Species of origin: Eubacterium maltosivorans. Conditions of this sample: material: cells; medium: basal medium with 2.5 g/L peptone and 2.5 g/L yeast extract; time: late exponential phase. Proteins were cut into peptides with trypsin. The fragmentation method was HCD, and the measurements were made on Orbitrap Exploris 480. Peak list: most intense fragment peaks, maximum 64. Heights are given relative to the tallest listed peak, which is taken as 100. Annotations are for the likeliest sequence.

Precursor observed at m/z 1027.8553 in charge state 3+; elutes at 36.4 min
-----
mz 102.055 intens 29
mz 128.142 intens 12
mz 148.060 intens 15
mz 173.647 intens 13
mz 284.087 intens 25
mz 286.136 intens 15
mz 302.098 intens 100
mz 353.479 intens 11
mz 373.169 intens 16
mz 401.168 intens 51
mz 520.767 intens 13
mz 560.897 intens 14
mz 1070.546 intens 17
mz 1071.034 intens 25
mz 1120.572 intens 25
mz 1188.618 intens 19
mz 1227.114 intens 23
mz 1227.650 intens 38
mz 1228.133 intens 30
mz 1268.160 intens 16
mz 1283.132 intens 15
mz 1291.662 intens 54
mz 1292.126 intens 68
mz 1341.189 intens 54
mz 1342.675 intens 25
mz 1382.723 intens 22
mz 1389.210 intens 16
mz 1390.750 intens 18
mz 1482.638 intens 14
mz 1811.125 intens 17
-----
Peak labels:
148.060  y1 +E
1070.546  y18++
1291.662  y22++
1341.189  y23++ +V
1390.750  y24++ +V
302.098  b3 +DGE
401.168  b4 +V
1283.132  y22-NH3++
284.087  b3-H2O
373.169  a4
102.055  imm E
Putative IDs:
1. DGEVVETLVGLRPESELRDKLNYYSAE	0.60
Measured neutral mass: 3080.544 Da